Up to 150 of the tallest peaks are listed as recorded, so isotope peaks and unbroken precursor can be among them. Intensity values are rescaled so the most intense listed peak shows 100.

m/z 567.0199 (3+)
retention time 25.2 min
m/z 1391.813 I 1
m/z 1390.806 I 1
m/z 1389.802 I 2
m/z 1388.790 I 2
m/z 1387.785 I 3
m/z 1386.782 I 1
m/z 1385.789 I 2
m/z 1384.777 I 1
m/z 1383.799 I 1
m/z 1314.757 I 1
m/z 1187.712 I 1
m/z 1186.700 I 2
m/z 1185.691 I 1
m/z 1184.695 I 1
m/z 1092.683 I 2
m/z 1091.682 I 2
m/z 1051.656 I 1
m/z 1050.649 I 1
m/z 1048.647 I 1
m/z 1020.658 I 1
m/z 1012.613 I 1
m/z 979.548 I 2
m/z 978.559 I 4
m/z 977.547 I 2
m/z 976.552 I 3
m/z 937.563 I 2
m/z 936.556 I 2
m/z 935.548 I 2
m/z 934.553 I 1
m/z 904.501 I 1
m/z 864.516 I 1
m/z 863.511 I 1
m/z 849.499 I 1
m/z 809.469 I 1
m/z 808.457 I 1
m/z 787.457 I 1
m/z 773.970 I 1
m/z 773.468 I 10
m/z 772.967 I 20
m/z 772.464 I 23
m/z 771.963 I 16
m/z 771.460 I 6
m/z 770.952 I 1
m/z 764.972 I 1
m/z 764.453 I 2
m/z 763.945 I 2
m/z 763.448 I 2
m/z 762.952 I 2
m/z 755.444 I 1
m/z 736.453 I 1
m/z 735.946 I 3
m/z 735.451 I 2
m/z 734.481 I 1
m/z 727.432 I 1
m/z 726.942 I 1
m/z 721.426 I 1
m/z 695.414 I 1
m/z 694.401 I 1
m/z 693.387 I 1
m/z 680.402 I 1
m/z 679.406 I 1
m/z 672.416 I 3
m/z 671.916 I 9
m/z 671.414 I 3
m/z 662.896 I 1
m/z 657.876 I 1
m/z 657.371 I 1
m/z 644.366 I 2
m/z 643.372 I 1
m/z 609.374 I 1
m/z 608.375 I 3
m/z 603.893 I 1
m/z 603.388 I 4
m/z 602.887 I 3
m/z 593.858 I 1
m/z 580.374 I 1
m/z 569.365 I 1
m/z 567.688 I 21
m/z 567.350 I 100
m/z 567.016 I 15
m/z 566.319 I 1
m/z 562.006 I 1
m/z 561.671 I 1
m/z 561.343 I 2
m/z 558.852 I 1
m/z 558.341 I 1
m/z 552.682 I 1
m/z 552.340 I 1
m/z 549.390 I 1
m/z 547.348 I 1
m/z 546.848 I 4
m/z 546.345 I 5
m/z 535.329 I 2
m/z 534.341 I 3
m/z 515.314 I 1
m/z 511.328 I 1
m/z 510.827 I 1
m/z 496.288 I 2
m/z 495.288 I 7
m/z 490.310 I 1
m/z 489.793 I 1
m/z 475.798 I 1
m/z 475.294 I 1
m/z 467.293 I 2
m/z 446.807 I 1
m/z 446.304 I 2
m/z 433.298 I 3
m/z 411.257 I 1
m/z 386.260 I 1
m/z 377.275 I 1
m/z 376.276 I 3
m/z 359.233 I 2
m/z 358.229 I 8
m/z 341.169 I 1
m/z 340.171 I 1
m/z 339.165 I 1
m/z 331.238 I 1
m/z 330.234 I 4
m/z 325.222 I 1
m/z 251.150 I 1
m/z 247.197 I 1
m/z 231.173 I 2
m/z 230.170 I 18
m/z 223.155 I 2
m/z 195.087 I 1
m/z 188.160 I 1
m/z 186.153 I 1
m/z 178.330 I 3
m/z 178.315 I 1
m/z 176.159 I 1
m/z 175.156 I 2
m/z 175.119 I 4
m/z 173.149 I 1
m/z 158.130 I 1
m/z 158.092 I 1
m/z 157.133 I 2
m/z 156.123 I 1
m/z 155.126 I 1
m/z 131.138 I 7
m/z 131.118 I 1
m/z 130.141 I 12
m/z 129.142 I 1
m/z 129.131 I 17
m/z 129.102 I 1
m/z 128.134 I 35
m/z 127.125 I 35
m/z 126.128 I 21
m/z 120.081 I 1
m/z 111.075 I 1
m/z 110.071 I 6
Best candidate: [TMT6plex]-QHIAEK[TMT6plex]TGK[TMT6plex] (almost certain, 99%)
Modifications: a TMT 6/10/11-plex tag on the N-terminus, a TMT 6/10/11-plex tag on K6 and a TMT 6/10/11-plex tag on K9; Matched intensity: 42%; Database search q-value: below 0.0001; Organism: Homo sapiens; Neutral mass: 1698.038 Da; Order not shown by the fragments: none
Fragment annotation:
  110.071 imm. H
  111.075 imm. H isotope
  126.128 reporter
  127.125 reporter
  128.134 reporter
  129.131 reporter
  129.142 reporter
  130.141 reporter
  131.138 reporter
  230.170 whole tag
  231.173 whole tag isotope
  330.234 a(1)
  331.238 a(1) isotope
  358.229 b(1)
  359.233 b(1) isotope
  376.276 y(1)
  433.298 y(2)
  446.304 y(4)++
  446.807 y(4)++ isotope
  467.293 a(2)
  495.288 b(2)
  496.288 b(2) isotope
  510.827 y(5)++
  511.328 y(5)++ isotope
  534.341 y(3)
  546.345 y(6)++
  546.848 y(6)++ isotope
  547.348 y(6)++ 2nd isotope
  561.343 precursor-NH3+++
  567.016 precursor+++
  580.374 a(3)
  602.887 y(7)++
  603.388 y(7)++ isotope
  603.893 y(7)++ 2nd isotope
  608.375 b(3)
  609.374 b(3) isotope
  662.896 y(8)-NH3++
  671.414 y(8)++
  679.406 b(4)
  808.457 b(5)
  1091.682 y(6)
  1092.683 y(6) isotope

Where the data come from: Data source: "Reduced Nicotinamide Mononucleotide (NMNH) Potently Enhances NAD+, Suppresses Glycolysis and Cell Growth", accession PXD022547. The material is from Homo sapiens. Conditions of this sample: material: cultured cells. The protease used was trypsin. Fragmentation: HCD; instrument: Orbitrap Fusion Lumos.